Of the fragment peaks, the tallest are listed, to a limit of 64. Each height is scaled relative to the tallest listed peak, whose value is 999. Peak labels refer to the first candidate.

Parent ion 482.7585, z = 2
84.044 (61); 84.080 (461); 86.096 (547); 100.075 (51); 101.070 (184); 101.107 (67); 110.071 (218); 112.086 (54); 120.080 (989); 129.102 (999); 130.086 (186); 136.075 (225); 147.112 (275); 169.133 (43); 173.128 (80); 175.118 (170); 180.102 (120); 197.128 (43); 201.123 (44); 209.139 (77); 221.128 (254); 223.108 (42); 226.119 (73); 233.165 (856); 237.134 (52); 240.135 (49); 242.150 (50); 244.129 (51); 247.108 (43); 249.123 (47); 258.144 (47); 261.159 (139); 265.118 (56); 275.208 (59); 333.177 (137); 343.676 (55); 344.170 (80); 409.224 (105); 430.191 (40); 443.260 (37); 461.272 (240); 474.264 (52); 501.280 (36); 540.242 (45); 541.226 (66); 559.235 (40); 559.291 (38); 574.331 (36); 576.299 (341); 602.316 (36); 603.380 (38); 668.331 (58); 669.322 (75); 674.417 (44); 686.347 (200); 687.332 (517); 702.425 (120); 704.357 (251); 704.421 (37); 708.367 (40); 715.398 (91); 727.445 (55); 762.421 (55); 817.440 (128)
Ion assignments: y1 +K 147.112, y3 +GE 333.177, y4 +K 461.272, y5 +D 576.299, y6 +Q 704.357, y7 +L 817.440, y7^2 409.224, b2 +FL 261.159, y1-H2O 129.102, y1-NH3 130.086, y2-H2O 258.144, y4-H2O 443.260, y6-H2O 686.347, y6-NH3 687.332, y6-H2O^2 343.676, y6-NH3^2 344.170, a2 233.165, internal-LQ 242.150, internal-DK 244.129, internal-DKGE 430.191, imm. E-H2O 84.044, imm. K-NH3 84.080, imm. L/I 86.096, imm. Q 101.070, imm. K 101.107, imm. F 120.080
Proposed sequence: FLQDKGEK [0.99]
PTMs: none | Elemental formula: C43H69N11O14 | Theoretical neutral mass: 963.5025 Da | Explained intensity: 72% | Backbone bonds with an ion: 6 of 7 | Observed mass: 963.502 Da

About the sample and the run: The sample is from Prevotella intermedia ATCC 25611 = DSM 20706. Experimental condition: strain: ATCC 25611; medium: brain-heart infusion and tryptic soy broth with hemin, vitamin K and cysteine; time: 24 h growth. Protease used: trypsin. Source instrument: Orbitrap Fusion Lumos.